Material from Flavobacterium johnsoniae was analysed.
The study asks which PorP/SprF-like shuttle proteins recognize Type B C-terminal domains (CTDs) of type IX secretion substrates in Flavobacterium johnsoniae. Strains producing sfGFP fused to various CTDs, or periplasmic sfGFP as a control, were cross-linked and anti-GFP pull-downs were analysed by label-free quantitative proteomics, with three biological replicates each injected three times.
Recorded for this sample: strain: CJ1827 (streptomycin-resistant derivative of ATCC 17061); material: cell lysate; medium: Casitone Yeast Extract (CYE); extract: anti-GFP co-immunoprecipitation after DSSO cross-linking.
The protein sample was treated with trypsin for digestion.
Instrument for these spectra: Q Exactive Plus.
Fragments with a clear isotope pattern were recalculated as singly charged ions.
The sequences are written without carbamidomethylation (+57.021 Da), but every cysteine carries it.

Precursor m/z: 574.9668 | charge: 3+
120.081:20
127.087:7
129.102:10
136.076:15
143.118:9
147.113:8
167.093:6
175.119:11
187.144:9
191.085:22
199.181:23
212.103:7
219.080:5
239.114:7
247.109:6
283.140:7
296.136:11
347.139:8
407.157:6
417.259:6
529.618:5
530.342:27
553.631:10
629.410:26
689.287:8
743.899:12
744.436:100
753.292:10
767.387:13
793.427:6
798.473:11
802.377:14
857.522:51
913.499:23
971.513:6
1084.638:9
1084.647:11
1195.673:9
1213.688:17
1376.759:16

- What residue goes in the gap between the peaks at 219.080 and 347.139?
  That is a gap of 128.059, so it matches glutamine (Q) (residue mass 128.059).

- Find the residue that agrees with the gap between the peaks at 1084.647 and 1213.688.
  The separation is 129.041, consistent with glutamate (E) at residue mass 129.043.

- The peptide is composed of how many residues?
  14 residues in total.

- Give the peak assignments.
  744.436 (y6); 857.522 (y7); 530.342 (y4); 629.410 (y5); 191.085 (a2); 1213.688 (y10); 1376.759 (y11); 136.076 (immonium Y); 802.377 (b7-CH4SO); 743.899 (y12-H2O²⁺); 175.119 (y1); 1084.647 (y9); 753.292 (b6); 553.631 (precursor-CH4SO³⁺); 1195.673 (y10-H2O); 347.139 (b3); 689.287 (b6-CH4SO); 283.140 (b3-CH4SO); 417.259 (y3); 407.157 (internal YEN); 219.080 (b2)

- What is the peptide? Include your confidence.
  #1 M(+15.99)AQYENLLDVLNKR - 99%

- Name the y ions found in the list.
  y1, y3, y4, y5, y6, y7, y9, y10 and y11.

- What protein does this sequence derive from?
  Type IV secretion system putative lipoprotein virB7 (SAMN05444388_10113, A0A1M5FMN5), residues 36 to 49 (other genes whose proteins hold it: 1).

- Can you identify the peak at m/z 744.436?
  m/z 744.436 represents y6, namely the last 6 residues (DVLNKR), charge 1+.

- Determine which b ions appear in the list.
  b2, b3 and b6.